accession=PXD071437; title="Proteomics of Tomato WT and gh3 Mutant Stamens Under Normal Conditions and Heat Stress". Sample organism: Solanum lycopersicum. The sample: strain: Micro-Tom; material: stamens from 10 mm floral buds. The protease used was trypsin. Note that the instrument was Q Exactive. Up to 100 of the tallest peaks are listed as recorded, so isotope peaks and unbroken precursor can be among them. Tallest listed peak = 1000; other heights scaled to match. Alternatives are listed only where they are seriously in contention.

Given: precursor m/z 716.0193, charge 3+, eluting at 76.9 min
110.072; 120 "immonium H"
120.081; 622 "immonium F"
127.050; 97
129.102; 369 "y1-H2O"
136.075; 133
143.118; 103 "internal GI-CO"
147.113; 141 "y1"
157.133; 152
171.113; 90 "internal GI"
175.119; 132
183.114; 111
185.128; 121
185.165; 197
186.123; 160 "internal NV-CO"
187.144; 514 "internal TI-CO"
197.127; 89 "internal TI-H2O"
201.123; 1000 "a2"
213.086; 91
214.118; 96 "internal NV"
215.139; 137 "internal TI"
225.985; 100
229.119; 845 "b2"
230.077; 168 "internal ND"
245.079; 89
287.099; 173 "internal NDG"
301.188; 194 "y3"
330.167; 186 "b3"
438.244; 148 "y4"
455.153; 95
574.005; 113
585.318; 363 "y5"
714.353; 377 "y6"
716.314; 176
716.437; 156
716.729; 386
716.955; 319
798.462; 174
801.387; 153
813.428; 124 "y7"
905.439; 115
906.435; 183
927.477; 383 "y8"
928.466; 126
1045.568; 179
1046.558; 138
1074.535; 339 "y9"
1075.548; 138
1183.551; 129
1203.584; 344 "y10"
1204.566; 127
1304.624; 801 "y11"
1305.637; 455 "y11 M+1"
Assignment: VETINDGITEFNVEFHGPK (firm, 99%)
Mods: none
Elemental formula: C96H144N24O32
Mass error: -0.8 ppm
Explained intensity: 68%
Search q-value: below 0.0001